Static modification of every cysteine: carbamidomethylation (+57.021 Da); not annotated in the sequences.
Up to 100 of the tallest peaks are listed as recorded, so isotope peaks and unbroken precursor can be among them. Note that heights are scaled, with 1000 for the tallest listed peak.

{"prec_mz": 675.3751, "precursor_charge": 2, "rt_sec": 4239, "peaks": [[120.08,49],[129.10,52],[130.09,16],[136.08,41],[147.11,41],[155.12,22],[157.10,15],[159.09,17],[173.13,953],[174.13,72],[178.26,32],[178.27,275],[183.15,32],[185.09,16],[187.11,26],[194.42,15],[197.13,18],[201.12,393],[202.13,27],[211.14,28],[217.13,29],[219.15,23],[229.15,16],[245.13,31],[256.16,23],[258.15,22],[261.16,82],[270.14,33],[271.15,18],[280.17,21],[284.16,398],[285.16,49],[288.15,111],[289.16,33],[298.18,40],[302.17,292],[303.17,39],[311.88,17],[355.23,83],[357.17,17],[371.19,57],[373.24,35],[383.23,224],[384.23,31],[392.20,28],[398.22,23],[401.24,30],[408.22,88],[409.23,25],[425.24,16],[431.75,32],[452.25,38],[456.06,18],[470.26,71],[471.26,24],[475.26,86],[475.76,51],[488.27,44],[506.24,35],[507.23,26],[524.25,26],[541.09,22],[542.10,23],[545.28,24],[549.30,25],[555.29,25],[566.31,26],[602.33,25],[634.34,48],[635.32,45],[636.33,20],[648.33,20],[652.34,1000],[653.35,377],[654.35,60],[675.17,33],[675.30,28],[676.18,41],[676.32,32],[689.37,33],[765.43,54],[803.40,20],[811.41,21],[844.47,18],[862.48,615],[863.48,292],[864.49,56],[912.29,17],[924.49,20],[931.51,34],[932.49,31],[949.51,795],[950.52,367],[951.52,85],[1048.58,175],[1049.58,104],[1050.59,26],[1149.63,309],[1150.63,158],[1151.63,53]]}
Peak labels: 147.11 y1, 261.16 y2, 408.22 y3, 555.29 y4, 652.34 y5, 765.43 y6, 862.48 y7, 431.75 y7++, 949.51 y8, 475.26 y8++, 1048.58 y9, 1149.63 y10, 201.12 b2, 302.17 b3, 401.24 b4, 488.27 b5, 129.10 y1-H2O, 130.09 y1-NH3, 635.32 y5-NH3, 931.51 y8-H2O, 932.49 y8-NH3, 566.31 y10-H2O++, 284.16 b3-H2O, 383.23 b4-H2O, 470.26 b5-H2O, 173.13 a2, 373.24 a4, 157.10 internal-SP-CO, 183.15 internal-PI-CO, 185.09 internal-SP, 187.11 internal-VS, 211.14 internal-PI, 217.13 internal-PF-CO, 245.13 internal-PF, 270.14 internal-TVS-H2O, 280.17 internal-SPI-H2O, 288.15 internal-TVS, 298.18 internal-SPI, 392.20 internal-PFF, 506.24 internal-PFFN, 602.33 internal-PIPFF, 120.08 imm(F), 174.13 a2 M+1, 202.13 b2 M+1, 285.16 b3-H2O M+1, 289.16 internal-TVS M+1, 303.17 b3 M+1, 384.23 b4-H2O M+1, 409.23 y3 M+1, 471.26 b5-H2O M+1, 475.76 y8++ M+1, 636.33 y5-NH3 M+1, 653.35 y5 M+1, 654.35 y5 M+2, 863.48 y7 M+1, 864.49 y7 M+2, 950.52 y8 M+1, 951.52 y8 M+2, 1049.58 y9 M+1, 1050.59 y9 M+2, 1150.63 y10 M+1, 1151.63 y10 M+2
Assignment: SITVSPIPFFNK
Assignment confidence: 0.99
Other possibilities: none
PTMs: none | Chemical formula: C65H100N14O17 | Calculated monoisotopic mass: 1348.7391 Da | Intensity explained: 87% | Bond coverage: 10 of 11 | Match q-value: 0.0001 | Protein: Auxilin (DNAJC6, A0A2I3LYB6) | Order taken from the database: S1-I2

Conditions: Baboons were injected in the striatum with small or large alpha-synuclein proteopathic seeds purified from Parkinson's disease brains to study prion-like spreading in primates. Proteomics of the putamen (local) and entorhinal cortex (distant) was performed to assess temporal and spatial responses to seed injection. Experimental condition: organism: Papio (baboon). enzyme=trypsin. Instrument and fragmentation method: Orbitrap Fusion Lumos, HCD.